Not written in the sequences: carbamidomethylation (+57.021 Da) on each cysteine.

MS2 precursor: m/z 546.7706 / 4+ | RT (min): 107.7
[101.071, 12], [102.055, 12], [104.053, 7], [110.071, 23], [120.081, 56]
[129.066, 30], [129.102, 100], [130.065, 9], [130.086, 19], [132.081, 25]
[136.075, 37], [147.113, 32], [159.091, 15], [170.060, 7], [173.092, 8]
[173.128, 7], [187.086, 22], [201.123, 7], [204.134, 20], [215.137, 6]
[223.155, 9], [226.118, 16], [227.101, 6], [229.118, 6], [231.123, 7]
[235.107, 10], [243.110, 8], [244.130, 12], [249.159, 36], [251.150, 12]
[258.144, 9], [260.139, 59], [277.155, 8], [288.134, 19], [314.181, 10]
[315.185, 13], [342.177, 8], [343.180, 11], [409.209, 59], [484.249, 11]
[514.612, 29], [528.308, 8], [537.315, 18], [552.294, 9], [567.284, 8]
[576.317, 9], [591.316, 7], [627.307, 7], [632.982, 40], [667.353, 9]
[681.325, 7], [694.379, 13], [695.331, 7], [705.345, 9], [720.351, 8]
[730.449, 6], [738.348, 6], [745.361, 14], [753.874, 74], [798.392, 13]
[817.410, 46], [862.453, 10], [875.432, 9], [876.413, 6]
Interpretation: TWFDKPNFNRTNSPGFQK
Match confidence: 90%
Formula: C100H142N28O28; Monoisotopic mass: 2183.0548 Da; Bonds covered: 6 of 17; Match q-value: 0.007; Protein: RNA-binding protein 26 (RBM26, Q5T8P6); Position in protein: 506-523; Residues the ladder does not order: T1-W2, D4-K5, N7-S13, P14-Q17
Annotated peaks: 101.07 -> imm. Q, 120.08 -> imm. F, 129.10 -> y1-H2O, 130.09 -> y1-NH3, 147.11 -> y1, 159.09 -> imm. W, 258.14 -> y2-NH3, 260.14 -> a2, 288.13 -> b2, 576.32 -> y5, 632.98 -> y16^3, 695.33 -> b11-H2O^2, 705.35 -> y12^2, 745.36 -> y13-NH3^2, 753.87 -> y13^2, 875.43 -> y15^2

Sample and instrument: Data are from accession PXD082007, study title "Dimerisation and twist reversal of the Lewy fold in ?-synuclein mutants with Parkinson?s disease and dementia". Organism: Homo sapiens. Experimental condition: material: brain; extract: sarkosyl-insoluble fraction; method: label-free LC-MS/MS, Q Exactive Plus. Peptides were produced with trypsin as the protease. Fragmentation method: HCD.